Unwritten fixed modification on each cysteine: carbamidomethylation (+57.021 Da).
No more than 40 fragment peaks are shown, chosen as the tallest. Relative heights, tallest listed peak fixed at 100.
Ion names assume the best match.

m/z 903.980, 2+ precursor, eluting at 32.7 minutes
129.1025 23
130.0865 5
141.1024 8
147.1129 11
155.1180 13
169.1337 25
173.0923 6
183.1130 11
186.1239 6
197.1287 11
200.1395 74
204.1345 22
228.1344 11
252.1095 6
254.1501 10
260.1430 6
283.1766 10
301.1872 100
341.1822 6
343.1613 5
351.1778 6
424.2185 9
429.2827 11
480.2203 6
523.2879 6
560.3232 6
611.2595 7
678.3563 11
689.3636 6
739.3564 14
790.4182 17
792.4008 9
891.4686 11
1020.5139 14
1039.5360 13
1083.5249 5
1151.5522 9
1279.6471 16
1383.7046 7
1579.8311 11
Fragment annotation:
147.11 y1
204.13 y2
301.19 y3
429.28 y4
560.32 y5
689.36 y6
1039.54 y9
1383.70 y13
1579.83 y15
790.42 y15++
228.13 b2
129.10 y1-H2O
130.09 y1-NH3
186.12 y2-H2O
283.18 y3-H2O
200.14 a2
169.13 PV-CO internal
197.13 PV internal
252.11 HN internal
254.15 PVG internal
260.14 MK internal
341.18 PVGS internal
343.16 NVE internal
351.18 VHN internal
480.22 HNVE internal
Peptide: NIPVGSTVHNVEMKPGK (99%)
Molecular formula: C78H131N23O24S | Calculated mass: 1805.9458 Da | Bond coverage: 9 of 16 | Taxon: Proteus mirabilis | Precursor neutral mass: 1805.945 Da | Residues the ladder does not order: N1-I2, P3-V4, G5-V8, H9-V11

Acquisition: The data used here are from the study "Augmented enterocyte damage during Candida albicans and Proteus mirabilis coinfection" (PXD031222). Organisms in this study: Candida albicans and Proteus mirabilis HI4320. Conditions of this sample: strain: HI4320; medium: KBM cell culture medium; treatment: none (unconditioned medium); time: 5 h. The peptides come from proteins digested with trypsin. The instrument in this experiment was Q Exactive HF.